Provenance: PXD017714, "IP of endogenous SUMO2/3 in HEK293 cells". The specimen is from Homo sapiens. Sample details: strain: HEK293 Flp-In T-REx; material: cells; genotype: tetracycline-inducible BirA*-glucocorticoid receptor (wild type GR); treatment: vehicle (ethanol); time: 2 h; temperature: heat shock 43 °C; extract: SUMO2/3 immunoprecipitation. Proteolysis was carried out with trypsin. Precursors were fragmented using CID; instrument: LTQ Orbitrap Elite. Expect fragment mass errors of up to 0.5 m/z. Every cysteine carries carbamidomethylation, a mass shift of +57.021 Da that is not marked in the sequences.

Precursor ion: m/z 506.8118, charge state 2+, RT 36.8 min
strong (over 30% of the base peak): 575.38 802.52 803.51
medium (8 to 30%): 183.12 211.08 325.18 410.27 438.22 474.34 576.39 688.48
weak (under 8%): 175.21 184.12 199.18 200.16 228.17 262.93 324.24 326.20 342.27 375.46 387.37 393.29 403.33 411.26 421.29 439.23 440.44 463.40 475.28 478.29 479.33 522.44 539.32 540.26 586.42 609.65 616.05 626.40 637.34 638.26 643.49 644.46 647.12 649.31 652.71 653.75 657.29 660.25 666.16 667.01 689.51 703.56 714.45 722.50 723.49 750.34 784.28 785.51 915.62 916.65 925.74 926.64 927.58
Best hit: PLNITSLVR
Confidence: tentative, 50%
Competing matches: PINITSLVR [tentative, 50%]
Fragment assignments under the best match: y1 (175.21), a2 (183.12), b2 (211.08), b3 (325.18), y3 (387.37), a4 (410.27), b4-NH3 (421.29), b4 (438.22), b4+i (439.23), y4 (474.34), y4+i (475.28), b5 (539.32), y5 (575.38), y5+i (576.39), b6 (626.40), y6 (688.48), y6+i (689.51), b7-NH3 (722.50), y7-NH3 (785.51), y7 (802.52), y7+i (803.51), y8 (915.62), y8+i (916.65)